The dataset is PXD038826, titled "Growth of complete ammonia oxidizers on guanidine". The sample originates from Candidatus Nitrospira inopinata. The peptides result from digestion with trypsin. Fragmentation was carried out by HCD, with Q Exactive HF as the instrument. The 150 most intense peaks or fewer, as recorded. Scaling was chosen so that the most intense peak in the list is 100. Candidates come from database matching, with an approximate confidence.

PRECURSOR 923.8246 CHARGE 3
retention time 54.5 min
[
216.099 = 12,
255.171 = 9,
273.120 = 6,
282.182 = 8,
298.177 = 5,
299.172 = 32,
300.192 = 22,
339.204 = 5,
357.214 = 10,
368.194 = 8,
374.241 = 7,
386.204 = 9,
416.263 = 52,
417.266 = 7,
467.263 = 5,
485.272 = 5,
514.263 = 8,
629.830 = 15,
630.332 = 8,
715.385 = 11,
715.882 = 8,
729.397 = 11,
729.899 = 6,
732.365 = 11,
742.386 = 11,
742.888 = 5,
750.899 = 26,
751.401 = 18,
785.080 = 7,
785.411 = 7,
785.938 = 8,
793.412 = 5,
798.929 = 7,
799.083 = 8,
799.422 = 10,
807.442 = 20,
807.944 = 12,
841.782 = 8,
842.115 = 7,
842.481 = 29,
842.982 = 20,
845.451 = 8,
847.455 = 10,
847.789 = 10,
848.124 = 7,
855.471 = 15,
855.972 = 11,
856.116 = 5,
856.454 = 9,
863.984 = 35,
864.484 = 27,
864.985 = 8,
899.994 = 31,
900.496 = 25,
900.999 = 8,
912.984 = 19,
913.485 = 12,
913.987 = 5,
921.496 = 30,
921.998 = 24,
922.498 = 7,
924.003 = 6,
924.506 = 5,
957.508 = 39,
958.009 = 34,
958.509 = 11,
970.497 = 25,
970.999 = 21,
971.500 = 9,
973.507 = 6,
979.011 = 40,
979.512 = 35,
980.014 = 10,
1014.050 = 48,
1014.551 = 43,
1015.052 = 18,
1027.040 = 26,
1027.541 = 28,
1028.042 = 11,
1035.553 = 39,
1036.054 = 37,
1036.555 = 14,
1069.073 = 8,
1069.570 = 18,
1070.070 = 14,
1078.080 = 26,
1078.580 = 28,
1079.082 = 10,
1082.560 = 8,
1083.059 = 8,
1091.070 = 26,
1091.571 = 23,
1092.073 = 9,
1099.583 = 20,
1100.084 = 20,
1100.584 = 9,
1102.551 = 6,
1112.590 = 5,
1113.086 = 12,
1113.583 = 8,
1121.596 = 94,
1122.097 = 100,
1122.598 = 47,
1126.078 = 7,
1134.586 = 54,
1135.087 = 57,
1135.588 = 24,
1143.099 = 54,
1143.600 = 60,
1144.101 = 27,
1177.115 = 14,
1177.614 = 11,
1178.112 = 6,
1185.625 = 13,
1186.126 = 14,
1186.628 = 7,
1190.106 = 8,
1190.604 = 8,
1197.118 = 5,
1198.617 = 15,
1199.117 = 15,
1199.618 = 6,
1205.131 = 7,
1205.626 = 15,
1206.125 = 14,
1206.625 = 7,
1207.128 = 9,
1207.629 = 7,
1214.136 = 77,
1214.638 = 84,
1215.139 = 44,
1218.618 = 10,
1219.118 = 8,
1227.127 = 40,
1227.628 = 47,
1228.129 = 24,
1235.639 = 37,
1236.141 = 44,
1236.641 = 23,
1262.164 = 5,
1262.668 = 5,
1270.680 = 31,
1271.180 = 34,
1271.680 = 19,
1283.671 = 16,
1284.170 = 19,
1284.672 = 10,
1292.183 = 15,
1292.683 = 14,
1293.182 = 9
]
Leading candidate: SVLGQSQLDDLLAK[+43.0058]REQINSDLQR (fairly confident, 90%)
Molecular formula: C115H197N37O42
Calculated monoisotopic mass: 2768.4417 Da
Precursor error: +3.7 ppm
Share of listed intensity explained: 54%
Bond coverage: 18 of 23
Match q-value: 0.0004
Protein's organism: Candidatus Nitrospira
Precursor neutral mass: 2768.452 Da
Peak labels:
- int(QS), 216.099
- int(GQS), 273.120
- b_3-H2O+, 282.182
- int(LGQ), 299.172
- b_3+, 300.192
- b_4-H2O+, 339.204
- b_4+, 357.214
- int(LGQS), 386.204
- y_3+, 416.263
- y_3+ iso1, 417.266
- b_5-H2O+, 467.263
- b_5+, 485.272
- y_4-NH3+, 514.263
- y_10++, 629.830
- y_10++ iso1, 630.332
- y_11++, 715.385
- y_11++ iso1, 715.882
- y_6+, 732.365
- y_12-NH3++, 742.386
- y_12-NH3++ iso1, 742.888
- y_12++, 750.899
- y_12++ iso1, 751.401
- y_13-NH3++, 798.929
- y_13++, 807.442
- y_13++ iso1, 807.944
- y_7+, 845.451
- y_14-NH3++, 855.471
- y_14-NH3++ iso1, 855.972
- y_14++, 863.984
- y_14++ iso1, 864.484
- y_14++ iso2, 864.985
- y_15-NH3++, 912.984
- y_15-NH3++ iso1, 913.485
- y_15-NH3++ iso2, 913.987
- y_15++, 921.496
- y_15++ iso1, 921.998
- y_15++ iso2, 922.498
- y_16-NH3++, 970.497
- y_16-NH3++ iso1, 970.999
- y_16-NH3++ iso2, 971.500
- y_8+, 973.507
- y_16++, 979.011
- y_16++ iso1, 979.512
- y_16++ iso2, 980.014
- y_17-NH3++, 1027.040
- y_17-NH3++ iso1, 1027.541
- y_17-NH3++ iso2, 1028.042
- y_17++, 1035.553
- y_17++ iso1, 1036.054
- y_17++ iso2, 1036.555
- y_18-NH3++, 1091.070
- y_18-NH3++ iso1, 1091.571
- y_18-NH3++ iso2, 1092.073
- y_18++, 1099.583
- y_18++ iso1, 1100.084
- y_18++ iso2, 1100.584
- y_9+, 1102.551
- y_19-NH3++, 1134.586
- y_19-NH3++ iso1, 1135.087
- y_19-NH3++ iso2, 1135.588
- y_19++, 1143.099
- y_19++ iso1, 1143.600
- y_19++ iso2, 1144.101
- y_20-NH3++, 1198.617
- y_20-NH3++ iso1, 1199.117
- y_20-NH3++ iso2, 1199.618
- y_21-NH3++, 1227.127
- y_21-NH3++ iso1, 1227.628
- y_21-NH3++ iso2, 1228.129
- y_21++, 1235.639
- y_21++ iso1, 1236.141
- y_21++ iso2, 1236.641
- y_22-NH3++, 1283.671
- y_22-NH3++ iso1, 1284.170
- y_22-NH3++ iso2, 1284.672
- y_22++, 1292.183
- y_22++ iso1, 1292.683
- y_22++ iso2, 1293.182